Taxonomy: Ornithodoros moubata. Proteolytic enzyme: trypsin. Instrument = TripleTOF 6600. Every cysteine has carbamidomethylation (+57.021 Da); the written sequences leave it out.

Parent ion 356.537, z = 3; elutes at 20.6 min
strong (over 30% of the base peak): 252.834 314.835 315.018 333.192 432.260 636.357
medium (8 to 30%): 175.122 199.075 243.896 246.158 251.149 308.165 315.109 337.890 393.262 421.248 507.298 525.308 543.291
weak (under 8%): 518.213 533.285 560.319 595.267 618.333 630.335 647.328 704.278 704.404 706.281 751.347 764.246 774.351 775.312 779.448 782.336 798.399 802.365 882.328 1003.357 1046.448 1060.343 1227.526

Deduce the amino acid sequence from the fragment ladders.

The precursor, m/z 356.537 with charge state 3+, has neutral mass 1066.589 Da.

From the C-terminus, the y series, with water plus one proton (19.018) as its origin:
y1 175.122: +156.104 = R
y2 246.158: +71.036 = A
y3 333.192: +87.034 = S
y4 432.260: +99.068 = V
y5 560.319: +128.059 = Q
What is left from the last y ion to MH+: 507.28 = residues left unassigned

In the b series, reading runs from the N-terminus and begins at a proton (1.007):
b2 251.149: +250.142 = maybe H + L/I; order not shown
b4 421.248: +170.099 = maybe A + V, or G + L/I; order not shown
b6 636.357: +215.109 = maybe K + S, or N + T, or Q + S; order not shown

Joining the ladders at b 421.248 and y 560.319: 87.04 = S

What the steps support is (250.142 Da)(170.099 Da)SQVSAR; they leave the rest open.

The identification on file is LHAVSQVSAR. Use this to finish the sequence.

250.142 Da is LH, whose residues add up to 250.143.
170.099 Da is AV, whose residues add up to 170.106.
Total: 1066.588 Da calculated, 1066.589 Da from the precursor.

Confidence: 99%
Matched peaks: y1 (175.12); y2 (246.16); b2 (251.15); y3 (333.19); a4 (393.26); b4 (421.25); y4 (432.26); y5-NH3 (543.29); y5 (560.32); b6-H2O (618.33); y6-NH3 (630.34); b6 (636.36); y6 (647.33)